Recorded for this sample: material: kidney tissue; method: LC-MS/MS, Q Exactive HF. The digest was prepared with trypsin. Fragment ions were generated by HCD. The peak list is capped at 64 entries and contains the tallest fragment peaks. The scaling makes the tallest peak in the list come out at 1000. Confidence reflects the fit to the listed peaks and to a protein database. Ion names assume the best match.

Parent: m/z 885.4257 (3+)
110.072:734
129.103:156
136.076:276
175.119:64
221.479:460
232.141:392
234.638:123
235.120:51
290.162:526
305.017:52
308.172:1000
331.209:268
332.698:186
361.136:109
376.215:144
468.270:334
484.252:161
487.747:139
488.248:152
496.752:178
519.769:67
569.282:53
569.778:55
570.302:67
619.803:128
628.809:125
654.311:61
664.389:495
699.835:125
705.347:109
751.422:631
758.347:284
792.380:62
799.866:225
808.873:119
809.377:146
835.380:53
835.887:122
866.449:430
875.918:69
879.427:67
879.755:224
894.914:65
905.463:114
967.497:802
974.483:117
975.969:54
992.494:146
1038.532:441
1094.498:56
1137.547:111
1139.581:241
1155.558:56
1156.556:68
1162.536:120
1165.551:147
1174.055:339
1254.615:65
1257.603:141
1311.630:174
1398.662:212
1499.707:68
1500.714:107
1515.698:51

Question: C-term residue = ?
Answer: Residue: arginine (R).

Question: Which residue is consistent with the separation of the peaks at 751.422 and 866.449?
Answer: They sit 115.027 apart, and that matches aspartate (D) (residue mass 115.027).

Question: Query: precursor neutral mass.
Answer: Evaluating 3 × (m/z − 1.00728) gives 2653.255 Da.

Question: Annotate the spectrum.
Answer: y1 175.12; y2 232.14; y3 331.21; y4 468.27; y4++ 234.64; y6 664.39; y6++ 332.70; y7 751.42; y7++ 376.22; y8 866.45; y9 967.50; y9++ 484.25; y10 1038.53; y10++ 519.77; y11 1139.58; y12 1254.62; y13 1311.63; y14 1398.66; y14++ 699.84; y15 1499.71; y22++ 1174.06; b3 308.17; b6 705.35; b7 792.38; b8 905.46; b9 992.49; b9++ 496.75; b10 1155.56; b11++ 628.81; b14 1515.70; b14++ 758.35; b15++ 808.87; b17++ 894.91; b22++ 1162.54; b3-H2O 290.16; b9-H2O 974.48; b9-H2O++ 487.75; b10-H2O 1137.55; b10-H2O++ 569.28; b11-H2O++ 619.80; b15-H2O++ 799.87; b16-H2O++ 835.38; precursor-H2O+++ 879.43; precursor-NH3+++ 879.76; int. HP 235.12; int. TSGD 361.14; Imm-H 110.07; Imm-Y 136.08; b9-H2O++ 13C 488.25; b10-H2O++ 13C 569.78; b15++ 13C 809.38; b10 13C 1156.56; y15 13C 1500.71

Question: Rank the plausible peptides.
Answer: GIHPYHSLSYTSGDTATDSPVHVGR
Probability correct: 0.99

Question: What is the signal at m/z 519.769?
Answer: Peak m/z 519.769 -> y10++: the last 10 residues (ATDSPVHVGR), charge 2+.

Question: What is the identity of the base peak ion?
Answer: Ion: b3. m/z: 308.172. Corresponds to the first 3 residues (GIH), charge 1+.

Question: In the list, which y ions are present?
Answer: y1, y2, y3, y4, y6, y7, y8, y9, y10, y11, y12, y13, y14, y15 and y22.